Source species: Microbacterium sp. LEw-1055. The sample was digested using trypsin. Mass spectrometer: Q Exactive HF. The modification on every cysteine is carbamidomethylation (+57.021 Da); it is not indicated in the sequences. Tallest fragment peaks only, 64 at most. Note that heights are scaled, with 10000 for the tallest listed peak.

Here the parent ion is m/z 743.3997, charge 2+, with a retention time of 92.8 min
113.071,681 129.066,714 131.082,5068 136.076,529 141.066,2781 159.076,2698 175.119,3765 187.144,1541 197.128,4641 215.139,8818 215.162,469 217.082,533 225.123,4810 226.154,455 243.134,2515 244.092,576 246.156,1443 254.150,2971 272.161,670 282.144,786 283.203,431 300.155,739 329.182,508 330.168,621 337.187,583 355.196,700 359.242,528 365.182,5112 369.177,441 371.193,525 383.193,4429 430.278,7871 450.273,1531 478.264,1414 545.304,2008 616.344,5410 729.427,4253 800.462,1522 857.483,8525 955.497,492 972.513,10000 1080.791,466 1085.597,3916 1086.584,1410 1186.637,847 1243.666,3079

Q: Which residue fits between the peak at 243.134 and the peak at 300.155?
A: Gap: 57.021 | Match: glycine (G) | Residue mass: 57.021

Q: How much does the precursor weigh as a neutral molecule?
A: Take the m/z, subtract 1.00728, multiply what remains by 2, and you get 1484.785 Da.

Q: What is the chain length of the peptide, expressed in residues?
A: 15 amino acid residues.

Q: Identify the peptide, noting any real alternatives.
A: {"ELGTLDGAIADAIAR": 0.99}

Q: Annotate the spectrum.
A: 175.119 = y1+, 246.156 = y2+, 359.242 = y3+, 430.278 = y4+, 545.304 = y5+, 616.344 = y6+, 729.427 = y7+, 800.462 = y8+, 857.483 = y9+, 972.513 = y10+, 1085.597 = y11+, 1186.637 = y12+, 1243.666 = y13+, 243.134 = b2+, 300.155 = b3+, 225.123 = b2-H2O+, 282.144 = b3-H2O+, 383.193 = b4-H2O+, 215.139 = a2+, 272.161 = a3+, 129.066 = GA internal, 131.082 = GT-CO internal, 141.066 = GT-H2O internal, 159.076 = GT internal, 244.092 = DGA internal, 330.168 = TLD internal, 371.193 = AIAD internal

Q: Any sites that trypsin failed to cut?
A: Count: 0.